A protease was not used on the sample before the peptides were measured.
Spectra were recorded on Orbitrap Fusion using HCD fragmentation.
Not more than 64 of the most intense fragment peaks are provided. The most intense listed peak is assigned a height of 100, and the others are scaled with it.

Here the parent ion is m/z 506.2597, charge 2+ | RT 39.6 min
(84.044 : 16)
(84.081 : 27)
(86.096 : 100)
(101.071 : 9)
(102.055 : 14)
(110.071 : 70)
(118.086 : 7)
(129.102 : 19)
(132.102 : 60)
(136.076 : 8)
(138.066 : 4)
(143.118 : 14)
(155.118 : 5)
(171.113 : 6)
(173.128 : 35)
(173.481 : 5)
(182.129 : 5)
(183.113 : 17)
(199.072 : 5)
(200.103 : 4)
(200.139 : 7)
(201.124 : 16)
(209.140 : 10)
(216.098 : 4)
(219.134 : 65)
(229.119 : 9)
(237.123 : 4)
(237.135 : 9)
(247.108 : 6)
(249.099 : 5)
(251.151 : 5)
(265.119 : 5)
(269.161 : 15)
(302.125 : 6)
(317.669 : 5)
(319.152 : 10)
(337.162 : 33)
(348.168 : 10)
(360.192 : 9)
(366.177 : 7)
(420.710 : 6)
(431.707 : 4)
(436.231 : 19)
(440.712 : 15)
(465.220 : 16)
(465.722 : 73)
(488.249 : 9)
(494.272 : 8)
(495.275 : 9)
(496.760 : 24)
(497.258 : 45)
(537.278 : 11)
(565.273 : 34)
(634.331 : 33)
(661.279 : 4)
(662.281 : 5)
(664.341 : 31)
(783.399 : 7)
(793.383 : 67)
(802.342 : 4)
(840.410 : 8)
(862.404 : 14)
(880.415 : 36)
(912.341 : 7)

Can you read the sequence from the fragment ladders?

A precursor at m/z 506.2597 with charge 2+ means a neutral mass of 1010.505 Da.

b series from the N-terminal end, starting value H+ (1.007):
b2 200.103: +199.096 = maybe A + Q; order not shown
b3 337.162: +137.059 = H
b4 436.231: +99.069 = V
b5 565.273: +129.042 = E
b6 664.341: +99.068 = V
b7 793.383: +129.042 = E
b8 880.415: +87.032 = S
From the end of the b ladder to the whole peptide (MH+, less water): 113.09 = L/I

Reading, N- to C-terminus: (199.096 Da)HVEVESL (unresolved stretches are given as masses). L stands for leucine or isoleucine, which have the same mass.

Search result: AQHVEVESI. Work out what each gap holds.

AQ weighs 199.096, for the gap of 199.096.
Calculated mass 1010.503 Da; observed 1010.505 Da.

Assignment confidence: very strong
Assigned peaks: imm. E-H2O at 84.044; imm. L/I at 86.096; imm. Q at 101.071; imm. E at 102.055; imm. H at 110.071; y1 at 132.102; b2 at 200.103; y2-H2O at 201.124; HV-CO internal at 209.140; y2 at 219.134; VE internal at 229.119; HV internal at 237.135; b3-H2O at 319.152; b3 at 337.162; HVE-H2O internal at 348.168; HVE internal at 366.177; b8-H2O(2+) at 431.707; b4 at 436.231; b8(2+) at 440.712; p-H2O(2+) at 497.258; a5 at 537.278; b5 at 565.273; b6 at 664.341; b7 at 793.383; b8-H2O at 862.404; b8 at 880.415